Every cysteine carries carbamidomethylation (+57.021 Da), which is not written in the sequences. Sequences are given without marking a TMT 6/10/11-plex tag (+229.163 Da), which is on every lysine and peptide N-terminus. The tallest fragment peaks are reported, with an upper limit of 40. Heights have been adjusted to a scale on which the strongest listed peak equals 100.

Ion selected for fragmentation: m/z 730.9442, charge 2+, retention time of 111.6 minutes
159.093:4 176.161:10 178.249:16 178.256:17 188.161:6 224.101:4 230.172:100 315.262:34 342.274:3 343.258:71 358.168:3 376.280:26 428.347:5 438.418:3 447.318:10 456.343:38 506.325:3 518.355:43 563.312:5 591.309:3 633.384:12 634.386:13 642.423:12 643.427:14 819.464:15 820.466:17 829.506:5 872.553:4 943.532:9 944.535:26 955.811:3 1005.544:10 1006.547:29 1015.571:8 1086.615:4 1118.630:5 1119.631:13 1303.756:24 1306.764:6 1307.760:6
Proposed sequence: LIWWDAAK 0.99
Chemical formula: C66[13C]8H111N13[15N]2O15
Monoisotopic mass: 1459.8593 Da
Precursor mass error: +9.9 ppm
Matched intensity: 62%
Bond coverage: 7 of 7
Protein match: Formate dehydrogenase, alpha subunit (Dhaf_4271, B8FUK6)
Species: Desulfitobacterium hafniense
Explained peaks:
159.093 4 imm(W)
176.161 10 ?
178.249 16 ?
178.256 17 ?
188.161 6 ?
224.101 4 ?
230.172 100 tag ion
315.262 34 a_1
342.274 3 ?
343.258 71 b_1
358.168 3 ?
376.280 26 y_1
428.347 5 a_2
438.418 3 ?
447.318 10 y_2
456.343 38 b_2
506.325 3 ?
518.355 43 y_3
563.312 5 ?
591.309 3 ?
633.384 12 y_4
634.386 13 ?
642.423 12 b_3
643.427 14 ?
819.464 15 y_5
820.466 17 ?
829.506 5 ?
872.553 4 ?
943.532 9 b_5
944.535 26 ?
955.811 3 ?
1005.544 10 y_6
1006.547 29 ?
1015.571 8 ?
1086.615 4 ?
1118.630 5 y_7
1119.631 13 ?
1303.756 24 ?
1306.764 6 ?
1307.760 6 ?

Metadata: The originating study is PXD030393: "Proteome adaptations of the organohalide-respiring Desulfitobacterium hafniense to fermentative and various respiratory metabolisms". Species: Desulfitobacterium hafniense DCB-2. Experimental condition: strain: DCB-2; material: cells; extract: OFF-Gel peptide fraction; fraction: 06. The digestion used trypsin. The mass spectrometer used was Orbitrap Fusion Lumos, with HCD as the fragmentation method.